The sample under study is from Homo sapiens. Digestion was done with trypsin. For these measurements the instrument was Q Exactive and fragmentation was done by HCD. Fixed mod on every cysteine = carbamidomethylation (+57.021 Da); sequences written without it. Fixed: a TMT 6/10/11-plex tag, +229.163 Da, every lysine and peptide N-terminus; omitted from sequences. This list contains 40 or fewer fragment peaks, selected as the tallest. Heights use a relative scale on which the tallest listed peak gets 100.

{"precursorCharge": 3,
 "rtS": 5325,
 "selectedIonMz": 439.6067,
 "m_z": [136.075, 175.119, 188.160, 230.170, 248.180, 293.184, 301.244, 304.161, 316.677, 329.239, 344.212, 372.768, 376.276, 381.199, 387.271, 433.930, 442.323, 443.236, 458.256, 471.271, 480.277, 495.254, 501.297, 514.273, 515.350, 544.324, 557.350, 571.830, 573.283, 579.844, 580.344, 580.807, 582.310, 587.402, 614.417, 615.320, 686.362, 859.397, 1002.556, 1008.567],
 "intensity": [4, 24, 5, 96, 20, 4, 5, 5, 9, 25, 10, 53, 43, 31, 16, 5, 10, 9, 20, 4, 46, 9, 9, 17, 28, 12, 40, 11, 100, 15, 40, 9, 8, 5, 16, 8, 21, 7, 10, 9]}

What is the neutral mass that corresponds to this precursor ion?
The neutral mass is 1315.798 Da, from (m/z − 1.00728) × 3.

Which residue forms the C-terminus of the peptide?
Lysine, written K.

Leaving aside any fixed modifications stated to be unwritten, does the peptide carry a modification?
No, there is none to report.

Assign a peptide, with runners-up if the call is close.
* NNDLVRK	0.95

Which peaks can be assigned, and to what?
573.283 is b3; 230.170 is intact tag; 372.768 is y4++; 376.276 is y1; 515.350 is y2-NH3; 686.362 is b4; 458.256 is b2; 614.417 is y3-NH3; 344.212 is b1; 433.930 is p-NH3+++; 471.271 is b6++

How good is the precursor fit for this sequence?
Calc. m/z 439.6065, error +0.4 ppm.

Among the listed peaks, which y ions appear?
y1 and y4.

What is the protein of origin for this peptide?
Tropomodulin-1 (TMOD1, P28289), residues 335 to 341; the same sequence is also encoded elsewhere (other genes: 2).